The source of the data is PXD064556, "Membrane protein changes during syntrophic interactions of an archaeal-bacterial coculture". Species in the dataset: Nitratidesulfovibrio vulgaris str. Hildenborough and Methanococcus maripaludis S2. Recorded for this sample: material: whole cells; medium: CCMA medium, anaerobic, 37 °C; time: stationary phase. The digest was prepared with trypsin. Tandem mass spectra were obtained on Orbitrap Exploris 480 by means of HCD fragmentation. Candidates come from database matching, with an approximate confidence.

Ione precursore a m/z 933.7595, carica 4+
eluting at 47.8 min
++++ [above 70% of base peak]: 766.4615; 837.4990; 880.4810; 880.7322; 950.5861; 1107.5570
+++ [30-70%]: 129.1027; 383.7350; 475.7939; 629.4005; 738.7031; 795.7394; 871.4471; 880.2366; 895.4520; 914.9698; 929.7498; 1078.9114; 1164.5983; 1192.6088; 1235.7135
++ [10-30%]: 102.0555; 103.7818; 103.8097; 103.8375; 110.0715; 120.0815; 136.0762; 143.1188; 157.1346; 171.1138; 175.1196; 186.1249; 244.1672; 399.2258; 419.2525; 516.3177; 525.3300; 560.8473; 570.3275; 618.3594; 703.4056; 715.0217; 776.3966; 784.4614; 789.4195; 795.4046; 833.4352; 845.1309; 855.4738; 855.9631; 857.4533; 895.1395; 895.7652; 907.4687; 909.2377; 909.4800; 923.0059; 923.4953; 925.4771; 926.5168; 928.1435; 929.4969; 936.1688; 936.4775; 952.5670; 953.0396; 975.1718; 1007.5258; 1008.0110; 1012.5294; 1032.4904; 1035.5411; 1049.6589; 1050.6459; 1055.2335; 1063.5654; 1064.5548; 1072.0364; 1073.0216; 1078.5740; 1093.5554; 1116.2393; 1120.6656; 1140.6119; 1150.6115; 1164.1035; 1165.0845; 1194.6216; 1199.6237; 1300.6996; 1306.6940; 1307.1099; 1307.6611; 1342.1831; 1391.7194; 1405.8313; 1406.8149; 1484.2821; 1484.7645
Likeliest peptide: VDVGKAKLDSADNRLMDNAEALGLDAVLAHIEVLR (secure, 99%)
Mods: none
Molecular formula: C160H271N47O53S
Monoisotopic mass: 3730.9676 Da
Mass error: +11.1 ppm
Matched intensity: 56%
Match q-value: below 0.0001
Organism: Nitratidesulfovibrio vulgaris
Peak assignments: 102.0555: E immonium; 110.0715: H immonium; 143.1188: internal LG-CO; 171.1138: internal LG; 175.1196: y1; 186.1249: internal GK; 383.7350: y6++; 399.2258: internal LGLD; 419.2525: y7++; 475.7939: y8++; 516.3177: y4; 525.3300: y9++; 560.8473: y10++; 570.3275: b6; 618.3594: y11++; 629.4005: y5; 703.4056: y13++; 715.0217: b20+++; 738.7031: b21+++; 766.4615: y6; 776.3966: b22+++; 795.4046: b23+++; 795.7394: b23+++ 13C; 837.4990: y7; 845.1309: y23+++; 857.4533: b16++; 871.4471: b25+++; 895.1395: b26+++; 914.9698: b17++; 928.1435: b27+++; 929.4969: precursor-NH3++++; 929.7498: precursor-NH3++++ 13C; 936.1688: y26+++; 950.5861: y8; 1007.5258: b19++; 1049.6589: y9; 1072.0364: b20++; 1078.5740: y30+++; 1078.9114: y30+++ 13C; 1107.5570: b21++; 1164.1035: b22++; 1164.5983: b22++ 13C; 1192.6088: b23++; 1199.6237: b12; 1235.7135: y11; 1342.1831: b26++; 1391.7194: b27++; 1405.8313: y13